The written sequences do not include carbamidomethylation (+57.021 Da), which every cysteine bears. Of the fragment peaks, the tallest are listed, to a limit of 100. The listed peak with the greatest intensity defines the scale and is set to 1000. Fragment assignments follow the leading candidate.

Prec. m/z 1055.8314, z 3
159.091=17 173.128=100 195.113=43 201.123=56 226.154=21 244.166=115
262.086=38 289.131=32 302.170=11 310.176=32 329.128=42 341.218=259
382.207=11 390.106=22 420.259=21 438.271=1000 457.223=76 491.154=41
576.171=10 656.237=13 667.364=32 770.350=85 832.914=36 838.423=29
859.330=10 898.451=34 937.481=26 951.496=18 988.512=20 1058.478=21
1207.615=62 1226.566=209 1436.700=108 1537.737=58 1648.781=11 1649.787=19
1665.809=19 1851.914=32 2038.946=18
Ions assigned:
y4+: 438.27
y3+: 341.22
y2+: 244.17
a2+: 173.13
internal-PACK: 457.22
y11+: 1207.62
b2+: 201.12
internal-PP: 195.11
internal-PAC: 329.13
internal-TCND: 491.15
internal-TC: 262.09
internal-CK: 289.13
internal-PLPACK: 667.36
y17++: 937.48
internal-CND: 390.11
y4-H2O+: 420.26
y2-H2O+: 226.15
immonium W: 159.09
b3+: 302.17
internal-PQGV: 382.21
b8-H2O+: 859.33
Possible identities:
1) TVTCNDGEWQTPLPACKPQGVICDPPPK, probability 0.90
Modified residues: only the fixed ones; Chemical formula: C136H213N37O44S3; Theoretical neutral mass: 3164.4729 Da; Share of listed intensity explained: 72%; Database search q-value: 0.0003

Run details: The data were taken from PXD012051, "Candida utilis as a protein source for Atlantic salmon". The sample was prepared from Salmo salar. Recorded for this sample: material: blood plasma. Protease: trypsin. The mass spectrometer used for acquisition was Q Exactive.